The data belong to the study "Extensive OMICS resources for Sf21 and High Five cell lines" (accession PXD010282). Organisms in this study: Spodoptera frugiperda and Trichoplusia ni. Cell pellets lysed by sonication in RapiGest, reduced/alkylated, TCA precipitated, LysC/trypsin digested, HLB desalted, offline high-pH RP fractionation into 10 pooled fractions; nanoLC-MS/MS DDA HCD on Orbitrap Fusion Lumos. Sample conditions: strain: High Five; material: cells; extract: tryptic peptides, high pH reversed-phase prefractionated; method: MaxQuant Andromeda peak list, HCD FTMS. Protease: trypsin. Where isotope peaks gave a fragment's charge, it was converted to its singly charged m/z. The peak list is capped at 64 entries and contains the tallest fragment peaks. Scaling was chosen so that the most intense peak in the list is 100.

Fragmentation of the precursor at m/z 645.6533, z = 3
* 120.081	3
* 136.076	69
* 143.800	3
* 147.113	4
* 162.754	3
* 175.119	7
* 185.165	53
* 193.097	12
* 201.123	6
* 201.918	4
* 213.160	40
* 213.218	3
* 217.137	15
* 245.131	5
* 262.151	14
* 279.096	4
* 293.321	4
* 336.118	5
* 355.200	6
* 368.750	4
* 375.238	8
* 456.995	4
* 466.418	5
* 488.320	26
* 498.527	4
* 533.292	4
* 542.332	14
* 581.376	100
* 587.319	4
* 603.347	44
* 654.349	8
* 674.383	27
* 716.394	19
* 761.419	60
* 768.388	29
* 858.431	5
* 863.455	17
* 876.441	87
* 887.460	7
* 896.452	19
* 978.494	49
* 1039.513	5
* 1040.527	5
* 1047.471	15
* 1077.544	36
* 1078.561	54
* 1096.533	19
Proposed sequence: LPSAVADNAGYDSADLISR (98%)
Calculated monoisotopic mass: 1933.9381 Da
Intensity explained: 48%
Backbone bonds with an ion: 12 of 18
Stretches of unproven order: L1-D7
Assignments:
* 120.081	3 [?]
* 136.076	69 [Y immonium]
* 143.800	3 [?]
* 147.113	4 [?]
* 162.754	3 [?]
* 175.119	7 [y1]
* 185.165	53 [?]
* 193.097	12 [?]
* 201.123	6 [IS internal]
* 201.918	4 [?]
* 213.160	40 [?]
* 213.218	3 [?]
* 217.137	15 [?]
* 245.131	5 [?]
* 262.151	14 [y2]
* 279.096	4 [YD internal]
* 293.321	4 [?]
* 336.118	5 [GYD internal]
* 355.200	6 [PSAV internal]
* 368.750	4 [?]
* 375.238	8 [y3]
* 456.995	4 [?]
* 466.418	5 [?]
* 488.320	26 [y4]
* 498.527	4 [?]
* 533.292	4 [?]
* 542.332	14 [?]
* 581.376	100 [?]
* 587.319	4 [?]
* 603.347	44 [y5]
* 654.349	8 [b7]
* 674.383	27 [y6]
* 716.394	19 [?]
* 761.419	60 [y7]
* 768.388	29 [b8]
* 858.431	5 [y8-H2O]
* 863.455	17 [?]
* 876.441	87 [y8]
* 887.460	7 [?]
* 896.452	19 [b10]
* 978.494	49 [?]
* 1039.513	5 [y9]
* 1040.527	5 [?]
* 1047.471	15 [?]
* 1077.544	36 [?]
* 1078.561	54 [?]
* 1096.533	19 [y10]